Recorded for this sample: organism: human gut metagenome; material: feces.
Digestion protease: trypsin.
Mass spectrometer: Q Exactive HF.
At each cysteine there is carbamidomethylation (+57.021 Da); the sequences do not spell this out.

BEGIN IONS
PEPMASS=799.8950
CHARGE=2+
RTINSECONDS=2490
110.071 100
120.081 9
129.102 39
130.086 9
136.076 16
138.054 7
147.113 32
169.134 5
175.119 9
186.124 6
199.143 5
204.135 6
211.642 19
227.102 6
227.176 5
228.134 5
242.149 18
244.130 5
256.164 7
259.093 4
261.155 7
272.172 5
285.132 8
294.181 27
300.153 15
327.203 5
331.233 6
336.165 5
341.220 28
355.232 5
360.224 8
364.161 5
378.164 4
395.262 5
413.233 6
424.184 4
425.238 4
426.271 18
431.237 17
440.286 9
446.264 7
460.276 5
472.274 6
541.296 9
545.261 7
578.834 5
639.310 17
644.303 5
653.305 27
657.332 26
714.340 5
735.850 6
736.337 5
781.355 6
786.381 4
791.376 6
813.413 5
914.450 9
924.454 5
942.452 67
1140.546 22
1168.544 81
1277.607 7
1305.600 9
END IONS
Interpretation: VVDRDEVEPEHFK
Confidence: near certain, 99%
Modified residues: none
Formula: C70H107N19O24
Calculated monoisotopic mass: 1597.7736 Da
Mass error: +1.1 ppm
Share of listed intensity explained: 62%
Cleavages seen: 7 of 12
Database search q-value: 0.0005
Measured neutral mass: 1597.775 Da
Peak identities: 147.113 [y1] | 294.181 [y2] | 431.237 [y3] | 657.332 [y5] | 786.381 [y6] | 199.143 [b2] | 714.340 [b6] | 813.413 [b7] | 942.452 [b8] | 1168.544 [b10] | 1305.600 [b11] | 653.305 [b11^2] | 129.102 [y1-H2O] | 130.086 [y1-NH3] | 924.454 [b8-H2O] | 644.303 [b11-H2O^2] | 914.450 [a8] | 1140.546 [a10] | 1277.607 [a11] | 791.376 [p-NH3^2] | 227.102 [internal-EP] | 285.132 [internal-HF] | 364.161 [internal-PEH] | 110.071 [immonium H] | 120.081 [immonium F]